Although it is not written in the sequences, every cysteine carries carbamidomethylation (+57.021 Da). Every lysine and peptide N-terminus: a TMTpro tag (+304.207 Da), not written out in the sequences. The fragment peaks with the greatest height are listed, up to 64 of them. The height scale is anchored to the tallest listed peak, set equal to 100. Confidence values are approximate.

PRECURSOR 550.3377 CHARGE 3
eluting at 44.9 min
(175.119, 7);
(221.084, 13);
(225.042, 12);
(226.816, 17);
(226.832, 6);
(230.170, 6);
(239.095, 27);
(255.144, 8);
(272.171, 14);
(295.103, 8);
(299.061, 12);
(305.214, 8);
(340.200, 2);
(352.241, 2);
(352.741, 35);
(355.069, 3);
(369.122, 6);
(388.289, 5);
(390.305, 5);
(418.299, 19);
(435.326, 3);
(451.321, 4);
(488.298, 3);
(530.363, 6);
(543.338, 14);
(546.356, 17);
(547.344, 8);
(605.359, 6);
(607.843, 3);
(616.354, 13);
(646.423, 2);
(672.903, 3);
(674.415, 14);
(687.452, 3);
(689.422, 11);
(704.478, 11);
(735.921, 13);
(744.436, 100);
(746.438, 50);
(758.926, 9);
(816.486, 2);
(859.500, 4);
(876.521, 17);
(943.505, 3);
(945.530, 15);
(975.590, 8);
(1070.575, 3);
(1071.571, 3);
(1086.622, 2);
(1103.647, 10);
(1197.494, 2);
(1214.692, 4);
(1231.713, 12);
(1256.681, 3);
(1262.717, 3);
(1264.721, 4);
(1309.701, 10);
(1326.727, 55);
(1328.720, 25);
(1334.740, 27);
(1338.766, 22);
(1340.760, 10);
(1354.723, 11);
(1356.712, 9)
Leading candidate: LQQVGDKPR
Chance of being right: 99%
Other candidates: none in contention
Mods: only the fixed ones | Elemental formula: C60[13C]14H127N17[15N]4O20 | Calculated mass: 1647.9917 Da | Precursor mass error: -0.3 ppm | Matched intensity: 32% | Bonds covered: 7 of 8 | Measured neutral mass: 1647.991 Da | Residues the ladder does not order: G5-D6
Labelled peaks: 175.119 is y1 | 255.144 is y2-NH3 | 272.171 is y2 | 305.214 is whole tag | 352.741 is y3(2+) | 390.305 is a1 | 418.299 is b1 | 488.298 is y6(2+) | 546.356 is b2 | 605.359 is GDK internal | 607.843 is y8-NH3(2+) | 616.354 is y8(2+) | 646.423 is a3 | 674.415 is b3 | 687.452 is y3-NH3 | 689.422 is b7(2+) | 704.478 is y3 | 859.500 is y5-NH3 | 876.521 is y5 | 945.530 is b6 | 975.590 is y6 | 1086.622 is y7-NH3 | 1103.647 is y7 | 1231.713 is y8

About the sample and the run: Digestion protease: trypsin. Measured on Orbitrap Fusion Lumos.